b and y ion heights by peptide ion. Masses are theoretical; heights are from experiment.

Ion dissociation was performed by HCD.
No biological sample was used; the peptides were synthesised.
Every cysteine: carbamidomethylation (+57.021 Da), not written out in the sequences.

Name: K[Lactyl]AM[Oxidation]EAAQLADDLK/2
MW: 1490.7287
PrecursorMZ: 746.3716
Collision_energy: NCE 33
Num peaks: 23
147.113 37 y1
260.197 70 y2
272.160 71 b2
345.660 3 b6 2+
375.224 25 y3
419.196 57 b3
466.231 3 b8 2+
490.251 35 y4
548.238 19 b4
561.288 61 y5
610.795 6 y11 2+
619.276 19 b5
646.314 3 y12 2+
674.372 54 y6
690.313 12 b6
802.430 36 y7
818.371 14 b7
873.468 100 y8
931.455 9 b8
944.505 86 y9
1073.547 72 y10
1220.583 58 y11
1291.620 28 y12

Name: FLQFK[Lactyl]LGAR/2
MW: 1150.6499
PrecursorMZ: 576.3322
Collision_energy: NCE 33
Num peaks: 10
175.119 16 y1
246.156 10 y2
261.160 100 b2
303.178 13 y3
389.218 6 b3
416.262 12 y4
616.378 15 y5
763.446 31 y6
891.505 37 y7
1004.589 5 y8

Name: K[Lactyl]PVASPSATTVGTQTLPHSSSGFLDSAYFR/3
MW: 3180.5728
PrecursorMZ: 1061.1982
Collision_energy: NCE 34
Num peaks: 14
175.119 81 y1
243.129 16 y3 2+
298.176 36 b2
397.245 77 b3
468.282 20 b4
555.314 16 b5
643.320 44 y5
737.341 18 y13 2+
785.868 15 y14 2+
871.431 14 y7
1249.585 17 y11
1314.141 18 y25 2+
1336.617 35 y12
1570.729 100 y14

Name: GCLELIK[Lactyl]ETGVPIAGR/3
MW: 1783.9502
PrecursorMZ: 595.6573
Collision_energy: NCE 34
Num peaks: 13
175.119 11 y1
232.140 2 y2
257.161 16 y5 2+
303.178 18 y3
331.143 1 b3
416.262 9 y4
460.186 3 b4
513.314 100 y5
612.383 4 y6
669.404 17 y7
770.452 13 y8
899.495 12 y9
1099.611 4 y10

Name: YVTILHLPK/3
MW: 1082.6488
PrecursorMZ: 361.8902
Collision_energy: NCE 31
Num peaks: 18
147.113 28 y1
179.128 3 y3 2+
244.166 65 y2
247.658 12 y4 2+
263.139 16 b2
304.200 17 y5 2+
357.250 35 y3
360.742 29 y6 2+
364.187 3 b3
411.266 68 y7 2+
460.800 13 y8 2+
469.279 2 b8 2+
494.309 31 y4
590.355 1 b5
607.393 100 y5
720.477 30 y6
727.414 1 b6
821.524 19 y7

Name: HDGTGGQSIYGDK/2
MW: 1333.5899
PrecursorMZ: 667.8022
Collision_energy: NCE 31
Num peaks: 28
147.113 50 y1
253.093 100 b2
262.140 19 y2
263.106 1 b6 2+
310.115 13 b3
319.161 49 y3
327.136 9 b7 2+
370.652 7 b8 2+
411.162 15 b4
427.194 1 b9 2+
434.214 4 y8 2+
482.225 52 y4
525.205 5 b6
595.309 7 y5
599.273 6 y12 2+
653.264 7 b7
682.341 8 y6
740.296 16 b8
810.399 2 y7
853.380 14 b9
867.421 5 y8
924.442 15 y9
1016.443 15 b10
1025.490 6 y10
1073.465 5 b11
1082.511 47 y11
1188.492 7 b12
1197.538 47 y12

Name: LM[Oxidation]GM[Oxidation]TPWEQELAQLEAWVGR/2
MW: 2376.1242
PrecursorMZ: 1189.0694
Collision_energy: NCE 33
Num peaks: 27
175.119 20 y1
232.140 58 y2
261.127 27 b2
318.148 38 b3
331.209 41 y3
465.184 14 b4
517.288 48 y4
566.231 10 b5
588.325 66 y5
717.368 48 y6
830.452 46 y7
849.363 3 b7
906.457 9 y15 2+
956.981 3 y16 2+
958.510 50 y8
978.406 2 b8
1029.548 72 y9
1106.464 1 b9
1142.632 57 y10
1235.507 2 b10
1271.674 51 y11
1348.591 1 b11
1399.733 63 y12
1528.775 49 y13
1714.855 17 y14
1811.907 100 y15
1912.955 9 y16

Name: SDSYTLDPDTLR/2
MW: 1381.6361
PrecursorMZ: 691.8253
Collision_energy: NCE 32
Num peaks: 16
175.119 24 y1
203.066 31 b2
288.203 9 y2
290.098 25 b3
358.682 1 y6 2+
389.251 17 y3
504.278 1 y4
547.280 1 y9 2+
554.209 3 b5
601.330 100 y5
648.309 2 y11 2+
716.357 32 y6
829.441 25 y7
930.489 32 y8
1093.552 6 y9
1180.584 2 y10